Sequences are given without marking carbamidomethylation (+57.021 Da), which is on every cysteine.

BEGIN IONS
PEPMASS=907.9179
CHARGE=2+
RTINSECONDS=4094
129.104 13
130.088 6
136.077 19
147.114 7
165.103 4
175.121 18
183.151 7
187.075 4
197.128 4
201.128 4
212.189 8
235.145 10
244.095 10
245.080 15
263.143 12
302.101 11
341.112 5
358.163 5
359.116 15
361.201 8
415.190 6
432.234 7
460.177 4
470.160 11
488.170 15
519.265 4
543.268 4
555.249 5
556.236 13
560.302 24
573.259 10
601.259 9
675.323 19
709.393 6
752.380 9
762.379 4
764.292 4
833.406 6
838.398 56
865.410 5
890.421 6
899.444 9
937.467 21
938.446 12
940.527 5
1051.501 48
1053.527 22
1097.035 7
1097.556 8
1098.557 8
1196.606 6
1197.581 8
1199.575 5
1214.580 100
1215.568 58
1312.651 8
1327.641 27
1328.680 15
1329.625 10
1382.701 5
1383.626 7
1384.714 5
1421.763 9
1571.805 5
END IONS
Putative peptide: GGEDEIYNVYDQAWR 99%
PTMs: none; Chemical formula: C80H111N21O28; Calculated monoisotopic mass: 1813.7907 Da; Error: +16.8 ppm; Share of listed intensity explained: 58%; Cleavages seen: 12 of 14; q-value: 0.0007; Organism: Homo sapiens; Precursor neutral mass: 1813.821 Da; Specificity: one end was not made by the enzyme; Stretches of unproven order: G1-E3
Fragment annotation: 136.077 Y immonium; 175.121 y1; 235.145 int. VY-CO; 244.095 b3; 245.080 int. ED; 263.143 int. VY; 302.101 int. GED; 341.112 b4-H2O; 358.163 int. DEI; 359.116 b4; 361.201 y2; 432.234 y3; 470.160 b5-H2O; 488.170 b5; 543.268 y4-NH3; 560.302 y4; 573.259 a6; 601.259 b6; 675.323 y5; 838.398 y6; 937.467 y7; 1051.501 y8; 1214.580 y9; 1327.641 y10

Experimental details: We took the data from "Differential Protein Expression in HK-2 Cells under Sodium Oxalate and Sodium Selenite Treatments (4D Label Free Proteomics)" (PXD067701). The biological source of the sample is Homo sapiens. Sample conditions: strain: HK-2; material: cells. The peptides come from proteins digested with trypsin. Peptides were fragmented with HCD and the spectra were recorded on Q Exactive.